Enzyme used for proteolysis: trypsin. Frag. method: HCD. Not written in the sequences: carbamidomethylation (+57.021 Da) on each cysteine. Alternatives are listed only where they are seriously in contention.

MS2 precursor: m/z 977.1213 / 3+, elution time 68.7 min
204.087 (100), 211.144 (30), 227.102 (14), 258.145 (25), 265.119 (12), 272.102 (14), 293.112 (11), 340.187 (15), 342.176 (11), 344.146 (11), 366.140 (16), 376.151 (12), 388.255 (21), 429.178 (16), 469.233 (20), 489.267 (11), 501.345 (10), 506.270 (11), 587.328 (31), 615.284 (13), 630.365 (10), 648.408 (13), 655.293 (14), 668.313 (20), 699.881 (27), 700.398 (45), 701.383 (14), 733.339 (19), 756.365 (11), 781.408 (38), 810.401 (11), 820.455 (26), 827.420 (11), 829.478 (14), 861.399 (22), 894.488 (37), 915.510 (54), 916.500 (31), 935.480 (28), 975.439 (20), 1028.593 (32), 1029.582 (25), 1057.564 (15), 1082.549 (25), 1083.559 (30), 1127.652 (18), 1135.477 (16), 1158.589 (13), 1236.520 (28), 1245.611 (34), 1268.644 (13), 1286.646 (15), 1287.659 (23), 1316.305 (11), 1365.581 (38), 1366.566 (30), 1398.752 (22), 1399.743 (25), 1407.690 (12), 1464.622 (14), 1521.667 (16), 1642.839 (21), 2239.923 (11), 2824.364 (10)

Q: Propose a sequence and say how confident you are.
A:
* PLEEGESKEETYEYYFDGDFLIQK, 99%

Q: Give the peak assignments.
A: 1245.611: y10, 211.144: b2, 1083.559: y9 isotope, 935.480: y8, 820.455: y7, 1082.549: y9, 258.145: y2-NH3, 388.255: y3, 469.233: b4, 1521.667: b13, 340.187: b3, 655.293: b6, 615.284: b11 2+, 648.408: y5, 489.267: int DFLI, 501.345: y4

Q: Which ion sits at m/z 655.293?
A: Ion b6 is the peak at m/z 655.293: the first 6 residues (PLEEGE), charge 1+.

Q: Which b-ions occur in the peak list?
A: b2, b3, b4, b6, b11 and b13.

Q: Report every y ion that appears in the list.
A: y3, y4, y5, y7, y8, y9 and y10.

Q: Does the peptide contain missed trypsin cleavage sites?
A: 1: after K8.